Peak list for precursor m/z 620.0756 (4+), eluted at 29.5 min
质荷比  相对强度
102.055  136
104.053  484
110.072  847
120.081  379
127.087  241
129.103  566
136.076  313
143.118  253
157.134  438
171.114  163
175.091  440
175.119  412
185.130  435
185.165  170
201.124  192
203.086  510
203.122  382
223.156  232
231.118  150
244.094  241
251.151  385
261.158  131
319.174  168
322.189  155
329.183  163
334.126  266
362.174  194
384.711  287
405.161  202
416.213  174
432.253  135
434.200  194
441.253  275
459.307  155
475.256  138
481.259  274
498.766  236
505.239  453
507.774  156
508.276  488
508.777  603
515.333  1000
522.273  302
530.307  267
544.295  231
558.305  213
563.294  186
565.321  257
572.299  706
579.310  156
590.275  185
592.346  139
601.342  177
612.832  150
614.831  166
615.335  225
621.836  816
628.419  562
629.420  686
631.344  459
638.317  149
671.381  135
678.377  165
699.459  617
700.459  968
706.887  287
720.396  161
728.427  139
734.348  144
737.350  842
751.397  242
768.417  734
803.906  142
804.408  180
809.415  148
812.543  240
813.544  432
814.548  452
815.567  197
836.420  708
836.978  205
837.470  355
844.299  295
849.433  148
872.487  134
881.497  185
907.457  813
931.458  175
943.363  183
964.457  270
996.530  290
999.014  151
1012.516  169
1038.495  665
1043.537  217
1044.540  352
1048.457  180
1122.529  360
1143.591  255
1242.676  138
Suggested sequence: MVLHPAAEDTGIVFDIHTAQGVR
Reliability: 0.99
Modifications: none; Precursor error: +8.1 ppm; Explained intensity: 31%; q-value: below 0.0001; Protein match: UDP-3-O-acyl-N-acetylglucosamine deacetylase (lpxC, Q727D8); Protein's organism: Nitratidesulfovibrio vulgaris; Neutral mass: 2476.273 Da
What each peak is: 110.072 imm H, 621.836 y11²⁺, 768.417 y7, 572.299 y10²⁺, 104.053 imm M, 175.119 y1, 203.122 a2, 120.081 imm F, 1122.529 b11, 996.530 y9, 706.887 y13²⁺, 384.711 y7²⁺, 441.253 y8²⁺, 481.259 b4, 964.457 b9, 530.307 y5, 1143.591 y10, 751.397 y7-NH3, 498.766 y9²⁺, 362.174 internal VFD, 563.294 y10-H2O²⁺, 881.497 y8, 416.213 b8-H2O²⁺, 678.377 y12²⁺, 720.396 b7, 999.014 y19²⁺, 231.118 b2, 612.832 y11-H2O²⁺, 849.433 b8, 1242.676 y11, 102.055 imm E, 432.253 y8-H2O²⁺
Looks chimeric with: AMMAVFDDVNK, charge 2, m/z 620.79; its peaks: 203.086 b2, 261.158 y2, 334.126 b3, 405.161 b4, 475.256 y4, 737.350 y6, 836.420 y7, 907.457 y8, 1038.495 y9

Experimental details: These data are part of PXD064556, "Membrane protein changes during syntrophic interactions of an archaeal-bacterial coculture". The study's record names Nitratidesulfovibrio vulgaris str. Hildenborough and Methanococcus maripaludis S2. Conditions of this sample: material: whole cells; medium: CCMA medium, anaerobic, 37 °C; time: stationary phase. Proteolysis: trypsin. Mass spectrometer Orbitrap Exploris 480, fragmentation HCD.